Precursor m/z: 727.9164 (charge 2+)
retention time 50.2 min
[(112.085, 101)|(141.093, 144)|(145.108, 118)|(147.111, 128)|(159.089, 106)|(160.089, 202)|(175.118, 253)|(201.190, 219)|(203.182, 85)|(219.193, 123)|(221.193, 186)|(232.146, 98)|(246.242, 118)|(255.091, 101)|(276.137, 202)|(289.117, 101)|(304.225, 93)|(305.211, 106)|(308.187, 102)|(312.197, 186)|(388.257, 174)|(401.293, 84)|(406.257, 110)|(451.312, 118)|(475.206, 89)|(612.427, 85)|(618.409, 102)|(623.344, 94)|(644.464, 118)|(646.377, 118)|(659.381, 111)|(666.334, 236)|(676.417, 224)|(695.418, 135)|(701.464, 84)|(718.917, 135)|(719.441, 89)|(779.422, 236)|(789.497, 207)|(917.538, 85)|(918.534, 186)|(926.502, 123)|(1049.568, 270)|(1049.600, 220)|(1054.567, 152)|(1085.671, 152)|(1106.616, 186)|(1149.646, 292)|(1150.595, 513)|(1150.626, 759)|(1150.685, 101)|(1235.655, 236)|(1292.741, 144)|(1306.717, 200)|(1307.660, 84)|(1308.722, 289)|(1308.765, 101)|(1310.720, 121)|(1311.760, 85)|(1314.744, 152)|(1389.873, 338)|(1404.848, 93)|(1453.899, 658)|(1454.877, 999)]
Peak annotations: 175.118 y1 +R, 401.293 y3 +LL, 676.417 y5 +FQ, 789.497 y6 +I, 918.534 y7 +E, 1049.568 y8 +M, 406.257 b1 +(itraq8)-T, 666.334 b3 +ME, 779.422 b4 +I, 926.502 b5 +F, 1054.567 b6 +Q, 659.381 y5-NH3, 1149.646 b7-H2O, 1150.626 b7-NH3, 718.917 precursor-H2O^2, 112.085 imm(R-NH3), 305.211 intact tag
Candidate sequences:
1) (itraq8)-TMEIFQLLR (almost certain)
Mods: an iTRAQ 8-plex tag on the N-terminus; Elemental formula: C59[13C]7H111N16[15N]O17S; Theoretical neutral mass: 1453.8270 Da; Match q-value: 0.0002; Taxon: Mus musculus; Neutral mass: 1453.818 Da

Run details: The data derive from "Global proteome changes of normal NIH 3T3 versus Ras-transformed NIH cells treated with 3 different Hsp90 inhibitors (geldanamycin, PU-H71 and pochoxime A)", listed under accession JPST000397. Organism: Mus musculus. Recorded for this sample: material: cultured fibroblast cells; time: 24 h treatment; medium: DMEM with 10% fetal bovine serum; mixed in run: normal NIH-3T3 and Ras-transformed NIH-3T3 cells treated with vehicle (DMSO), geldanamycin, PU-H71 or pochoxime A. The protein sample was treated with trypsin for digestion. Instrument of acquisition: TripleTOF 5600.